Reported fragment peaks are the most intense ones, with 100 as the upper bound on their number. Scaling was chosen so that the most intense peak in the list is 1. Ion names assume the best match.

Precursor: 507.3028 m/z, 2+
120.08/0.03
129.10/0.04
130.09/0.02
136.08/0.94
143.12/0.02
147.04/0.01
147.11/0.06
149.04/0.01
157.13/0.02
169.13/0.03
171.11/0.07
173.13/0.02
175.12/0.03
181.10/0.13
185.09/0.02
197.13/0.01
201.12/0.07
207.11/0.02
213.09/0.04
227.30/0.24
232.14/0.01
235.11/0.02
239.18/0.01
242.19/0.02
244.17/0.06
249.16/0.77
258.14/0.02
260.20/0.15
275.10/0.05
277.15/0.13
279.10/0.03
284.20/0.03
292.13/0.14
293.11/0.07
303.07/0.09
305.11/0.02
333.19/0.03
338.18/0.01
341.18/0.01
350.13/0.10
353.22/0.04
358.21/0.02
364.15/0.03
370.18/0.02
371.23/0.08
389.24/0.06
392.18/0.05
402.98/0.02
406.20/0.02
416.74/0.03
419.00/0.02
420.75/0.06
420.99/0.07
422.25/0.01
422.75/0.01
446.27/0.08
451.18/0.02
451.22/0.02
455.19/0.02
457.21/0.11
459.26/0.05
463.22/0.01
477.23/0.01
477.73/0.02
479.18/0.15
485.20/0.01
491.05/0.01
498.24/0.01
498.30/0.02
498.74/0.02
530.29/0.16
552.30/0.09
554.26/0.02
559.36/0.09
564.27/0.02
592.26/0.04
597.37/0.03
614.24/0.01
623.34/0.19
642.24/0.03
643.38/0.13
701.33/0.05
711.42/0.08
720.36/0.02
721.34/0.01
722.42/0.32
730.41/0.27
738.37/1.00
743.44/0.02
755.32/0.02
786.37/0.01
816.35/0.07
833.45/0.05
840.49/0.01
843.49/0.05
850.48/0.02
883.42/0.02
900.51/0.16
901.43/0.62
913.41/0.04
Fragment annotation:
- y1 +K, 147.11
- y2 +P, 244.17
- y3 +N, 358.21
- y4 +T, 459.26
- y5 +A, 530.29
- y6 +L, 643.38
- y7 +S, 730.41
- y8 +L, 843.49
- y8 2+, 422.25
- y9 +G, 900.51
- b2 +LG, 171.11
- b3 +L, 284.20
- b4 +S, 371.23
- y1-H2O, 129.10
- y1-NH3, 130.09
- y3-NH3, 341.18
- b4-H2O, 353.22
- a2, 143.12
- precursor-H2O 2+, 498.30
Top hit: LGLSLATNPK [firm, 99%]
Formula: C45H80N12O14; Explained intensity: 16%; Cleavages seen: 9 of 9; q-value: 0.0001; Protein: Integrin alpha-11 (ITGA11, Q9UKX5); Measured neutral mass: 1012.591 Da; Stretches of unproven order: none
Apparently also in the isolation window: LYDAYELK/2 at m/z 507.76, with y2 260.20, b2 277.15, y3 389.24, b3 392.18, b4 463.22, y4 552.30, y5 623.34, y6 738.37, b6 755.32, y7 901.43

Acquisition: The sample derives from Homo sapiens. Peptides were produced with trypsin as the protease. Acquisition: HCD on Orbitrap Exploris 480.